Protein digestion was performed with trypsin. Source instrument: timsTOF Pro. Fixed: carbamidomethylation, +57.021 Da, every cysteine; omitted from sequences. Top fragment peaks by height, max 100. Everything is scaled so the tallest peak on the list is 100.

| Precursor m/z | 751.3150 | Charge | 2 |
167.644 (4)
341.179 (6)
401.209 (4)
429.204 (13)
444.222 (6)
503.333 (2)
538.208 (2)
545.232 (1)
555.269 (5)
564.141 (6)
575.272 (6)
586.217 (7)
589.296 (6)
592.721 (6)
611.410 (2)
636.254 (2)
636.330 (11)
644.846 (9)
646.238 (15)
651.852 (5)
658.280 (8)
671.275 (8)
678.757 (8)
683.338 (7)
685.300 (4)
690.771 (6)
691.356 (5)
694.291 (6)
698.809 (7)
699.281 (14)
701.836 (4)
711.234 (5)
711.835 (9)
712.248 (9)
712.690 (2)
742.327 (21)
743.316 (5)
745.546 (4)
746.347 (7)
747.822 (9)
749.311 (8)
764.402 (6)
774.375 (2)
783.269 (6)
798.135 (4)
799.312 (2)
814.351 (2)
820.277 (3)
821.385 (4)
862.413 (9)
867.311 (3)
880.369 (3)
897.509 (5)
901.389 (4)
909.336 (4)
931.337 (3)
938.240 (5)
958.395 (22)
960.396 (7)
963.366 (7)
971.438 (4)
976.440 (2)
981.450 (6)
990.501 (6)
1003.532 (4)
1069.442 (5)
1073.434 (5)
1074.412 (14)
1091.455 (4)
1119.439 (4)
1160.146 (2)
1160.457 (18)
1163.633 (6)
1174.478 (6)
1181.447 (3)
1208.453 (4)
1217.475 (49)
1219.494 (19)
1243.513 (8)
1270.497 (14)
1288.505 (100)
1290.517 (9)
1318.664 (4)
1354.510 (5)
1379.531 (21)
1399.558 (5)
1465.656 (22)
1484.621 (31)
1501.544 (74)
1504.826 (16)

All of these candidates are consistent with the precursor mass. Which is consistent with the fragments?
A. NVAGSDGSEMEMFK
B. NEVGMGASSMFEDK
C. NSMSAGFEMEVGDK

NVAGSDGSEMEMFK, labeled A. Per candidate, the matched b and y ions number 11 for A, 1 for B and 1 for C.

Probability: 99%
Interpreted peaks:
mz,ion
1288.51,y(12)
1217.48,y(11)
958.40,y(8)
1160.46,y(10)
1270.50,y(12)-H2O
429.20,b(5)
671.28,b(8)-NH3
694.29,y(13)^2
1073.43,y(9)
401.21,a(5)
1208.45,b(12)
685.30,y(5)
901.39,y(7)
931.34,b(10)-NH3
636.25,y(12)-NH3^2
799.31,b(9)-H2O
814.35,y(6)